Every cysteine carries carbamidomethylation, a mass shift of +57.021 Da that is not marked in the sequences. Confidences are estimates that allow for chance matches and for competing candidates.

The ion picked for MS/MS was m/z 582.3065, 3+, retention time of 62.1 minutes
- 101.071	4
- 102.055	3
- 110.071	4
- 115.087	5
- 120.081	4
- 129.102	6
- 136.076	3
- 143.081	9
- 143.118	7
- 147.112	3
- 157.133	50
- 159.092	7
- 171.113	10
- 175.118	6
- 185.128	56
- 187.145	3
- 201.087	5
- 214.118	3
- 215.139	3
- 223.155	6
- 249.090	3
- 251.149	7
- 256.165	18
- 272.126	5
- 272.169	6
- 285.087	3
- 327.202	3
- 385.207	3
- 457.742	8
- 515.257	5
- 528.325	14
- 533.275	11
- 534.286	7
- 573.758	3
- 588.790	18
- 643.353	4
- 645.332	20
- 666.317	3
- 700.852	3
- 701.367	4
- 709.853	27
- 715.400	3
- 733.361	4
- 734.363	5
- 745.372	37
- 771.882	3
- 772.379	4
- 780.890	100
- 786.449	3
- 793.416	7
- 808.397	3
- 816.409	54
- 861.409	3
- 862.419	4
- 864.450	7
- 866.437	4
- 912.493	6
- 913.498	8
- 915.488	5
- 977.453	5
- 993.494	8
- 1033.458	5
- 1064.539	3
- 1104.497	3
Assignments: 175.12 -> y1, 272.17 -> y2, 528.33 -> y5, 643.35 -> y6, 457.74 -> y8²⁺, 515.26 -> y9²⁺, 588.79 -> y10²⁺, 645.33 -> y11²⁺, 709.85 -> y12²⁺, 745.37 -> y13²⁺, 780.89 -> y14²⁺, 816.41 -> y15²⁺, 185.13 -> b2, 256.17 -> b3, 327.20 -> b4, 700.85 -> y12-H2O²⁺, 771.88 -> y14-H2O²⁺, 772.38 -> y14-NH3²⁺, 157.13 -> a2, 115.09 -> AA-CO internal, 143.08 -> AA internal, 201.09 -> AE internal, 214.12 -> AAA internal, 272.13 -> AAE internal, 385.21 -> AAEL internal, 102.06 -> Imm-E, 120.08 -> Imm-F
Candidate: LAAAELFDRDDAGKPR, confident
Modifications: none | Elemental formula: C75H121N23O25 | Precursor mass error: +4.2 ppm | Intensity explained: 72% | Measured neutral mass: 1743.898 Da | Residues whose order the peaks leave open: R9-D10, A12-K14
Probably co-isolated: VAEAFIQTER (2+), giving 171.11 -> b2, 793.42 -> y6, 864.45 -> y7, 993.49 -> y8, 1064.54 -> y9

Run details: The proteins underwent trypsin digestion. The spectra come from Orbitrap Exploris 480, and fragmentation was by HCD.